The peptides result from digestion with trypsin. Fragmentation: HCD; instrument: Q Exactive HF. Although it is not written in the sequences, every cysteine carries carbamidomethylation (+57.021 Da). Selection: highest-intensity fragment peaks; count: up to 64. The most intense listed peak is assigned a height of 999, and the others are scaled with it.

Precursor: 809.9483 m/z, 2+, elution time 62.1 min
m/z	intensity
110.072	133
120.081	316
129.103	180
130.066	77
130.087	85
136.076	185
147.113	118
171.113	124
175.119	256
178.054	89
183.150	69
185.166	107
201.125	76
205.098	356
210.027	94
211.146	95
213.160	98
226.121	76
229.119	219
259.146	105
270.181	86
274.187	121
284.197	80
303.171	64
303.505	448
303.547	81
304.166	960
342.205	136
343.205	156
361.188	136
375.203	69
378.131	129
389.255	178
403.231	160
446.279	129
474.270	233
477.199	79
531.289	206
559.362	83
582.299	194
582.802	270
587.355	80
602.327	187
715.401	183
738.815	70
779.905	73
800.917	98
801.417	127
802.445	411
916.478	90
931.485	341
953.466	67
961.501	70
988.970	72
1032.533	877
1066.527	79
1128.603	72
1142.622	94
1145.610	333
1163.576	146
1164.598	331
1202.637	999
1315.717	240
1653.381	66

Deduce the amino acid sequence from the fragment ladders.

From precursor m/z 809.9483 and charge 2+, the neutral mass comes to 1617.882 Da.

In the y series, reading runs from the C-terminus and begins at water plus a proton (19.018):
y1 175.119: +156.101 = R
y2 274.187: +99.068 = V
y3 403.231: +129.044 = E
y4 531.289: +128.058 = Q
y5 602.327: +71.038 = A
y6 715.401: +113.074 = L/I
y7 802.445: +87.044 = S
y8 931.485: +129.040 = E
y9 1032.533: +101.048 = T
y10 1145.610: +113.077 = L/I
y11 1202.637: +57.027 = G
y12 1315.717: +113.080 = L/I
Gap between the last y ion and the whole peptide (MH+): 303.17 = a gap that may be F + R (this step gives no order)

Stepping through the b ions from the N-terminus, beginning from a proton (1.007):
b2 205.098: +204.091 = a gap that may be F + G (this step gives no order)
b3 304.166: +99.068 = V
b5 474.270: +170.104 = a gap that may be A + V, or G + L/I (this step gives no order)
b6 587.355: +113.085 = L/I

Sequence with mass gaps: {204.091}VLGLTESLAQEVR. Any L could be I.

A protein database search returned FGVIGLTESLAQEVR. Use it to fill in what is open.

FG accounts for the 204.091 gap (calc. 204.090).
Calculated mass 1617.873 Da; observed 1617.882 Da.

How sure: secure
Fragment assignments: 120.081: immonium F | 171.113: internal IG | 175.119: y1 | 185.166: internal VI-CO | 201.125: internal SL | 205.098: b2 | 213.160: internal VI | 229.119: internal EV | 270.181: internal GVI | 274.187: y2 | 284.197: internal IGL | 304.166: b3 | 403.231: y3 | 446.279: a5 | 474.270: b5 | 531.289: y4 | 559.362: a6 | 587.355: b6 | 602.327: y5 | 715.401: y6 | 802.445: y7 | 931.485: y8 | 1032.533: y9 | 1145.610: y10 | 1202.637: y11 | 1315.717: y12